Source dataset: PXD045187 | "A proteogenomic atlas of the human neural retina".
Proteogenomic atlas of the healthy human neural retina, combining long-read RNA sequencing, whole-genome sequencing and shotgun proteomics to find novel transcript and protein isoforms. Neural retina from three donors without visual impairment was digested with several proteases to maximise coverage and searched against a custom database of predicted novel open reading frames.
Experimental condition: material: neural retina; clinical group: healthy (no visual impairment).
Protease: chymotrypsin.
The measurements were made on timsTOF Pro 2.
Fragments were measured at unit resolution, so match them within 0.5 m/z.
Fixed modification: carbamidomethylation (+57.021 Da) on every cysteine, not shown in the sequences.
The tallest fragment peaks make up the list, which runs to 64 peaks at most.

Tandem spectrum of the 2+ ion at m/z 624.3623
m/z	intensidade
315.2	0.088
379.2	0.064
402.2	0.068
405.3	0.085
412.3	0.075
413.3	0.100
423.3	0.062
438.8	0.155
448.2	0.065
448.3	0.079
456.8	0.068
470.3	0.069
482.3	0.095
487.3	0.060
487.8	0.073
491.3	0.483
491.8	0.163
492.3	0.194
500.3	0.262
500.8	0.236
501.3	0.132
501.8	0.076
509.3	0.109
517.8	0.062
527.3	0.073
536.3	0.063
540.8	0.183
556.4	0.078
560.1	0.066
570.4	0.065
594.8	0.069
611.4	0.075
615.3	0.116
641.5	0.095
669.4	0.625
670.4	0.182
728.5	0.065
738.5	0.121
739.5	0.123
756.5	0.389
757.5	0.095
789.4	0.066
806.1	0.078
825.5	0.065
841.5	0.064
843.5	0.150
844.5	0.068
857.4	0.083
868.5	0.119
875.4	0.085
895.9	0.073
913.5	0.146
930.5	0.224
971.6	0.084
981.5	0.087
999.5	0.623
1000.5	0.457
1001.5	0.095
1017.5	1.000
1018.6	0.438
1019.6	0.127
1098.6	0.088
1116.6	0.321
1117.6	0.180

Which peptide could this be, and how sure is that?
KILGSGISSSSVL
Assignment confidence: very high
Also possible: none found

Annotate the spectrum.
y4 (405.3), y5 +S (492.3), b4 (412.3), b6 +SG (556.4), b7 +I (669.4), b8 +S (756.5), b9 +S (843.5), b10 +S (930.5), b11 +S (1017.5), b11^2 (509.3), b12 +V (1116.6), y10-H2O (875.4), b5-NH3 (482.3), b8-H2O (738.5), b8-NH3 (739.5), b9-H2O (825.5), b10-NH3 (913.5), b11-H2O (999.5), b12-H2O (1098.6), a7 (641.5), a8 (728.5), prec-H2O^2 (615.3), b7+i (670.4), b8+i (757.5), b9+i (844.5), b11-H2O+i (1000.5), b11+i (1018.6), b12+i (1117.6)

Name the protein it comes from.
T-complex protein 1 subunit theta (CCT8, P50990), residues 206 to 218.

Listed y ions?
y4 and y5.